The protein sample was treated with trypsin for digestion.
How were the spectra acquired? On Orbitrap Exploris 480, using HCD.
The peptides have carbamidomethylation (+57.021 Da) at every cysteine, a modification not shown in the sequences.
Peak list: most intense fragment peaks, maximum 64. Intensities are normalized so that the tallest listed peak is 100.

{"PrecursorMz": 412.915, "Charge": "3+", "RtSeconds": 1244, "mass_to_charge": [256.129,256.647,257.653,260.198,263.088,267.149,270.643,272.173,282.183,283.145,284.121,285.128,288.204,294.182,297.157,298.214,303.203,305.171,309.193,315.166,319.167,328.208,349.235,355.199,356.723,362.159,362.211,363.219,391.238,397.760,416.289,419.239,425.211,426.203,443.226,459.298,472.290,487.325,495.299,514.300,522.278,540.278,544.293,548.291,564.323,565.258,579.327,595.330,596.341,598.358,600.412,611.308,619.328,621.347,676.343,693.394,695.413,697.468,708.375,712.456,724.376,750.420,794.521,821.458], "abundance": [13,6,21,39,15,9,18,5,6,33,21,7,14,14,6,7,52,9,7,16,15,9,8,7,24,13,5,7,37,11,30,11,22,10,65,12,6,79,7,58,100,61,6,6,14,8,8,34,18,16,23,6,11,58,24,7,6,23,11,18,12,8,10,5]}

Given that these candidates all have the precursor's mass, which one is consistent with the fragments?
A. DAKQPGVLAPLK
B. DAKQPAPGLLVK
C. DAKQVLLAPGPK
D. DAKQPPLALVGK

D
Matches (b and y ions) = 9 for A, 10 for B, 4 for C and 15 for D.

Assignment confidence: firm
Identified fragments:
m/z 270.643: b5(2+)
m/z 282.183: internal-PLA
m/z 297.157: b3-H2O
m/z 298.214: internal-LAL
m/z 303.203: y3
m/z 315.166: b3
m/z 319.167: b6(2+)
m/z 349.235: y7(2+)
m/z 397.760: y8(2+)
m/z 416.289: y4
m/z 425.211: b4-H2O
m/z 426.203: b4-NH3
m/z 443.226: b4
m/z 487.325: y5
m/z 540.278: b5
m/z 600.412: y6
m/z 619.328: b6-H2O
m/z 697.468: y7
m/z 750.420: b7
m/z 794.521: y8
m/z 821.458: b8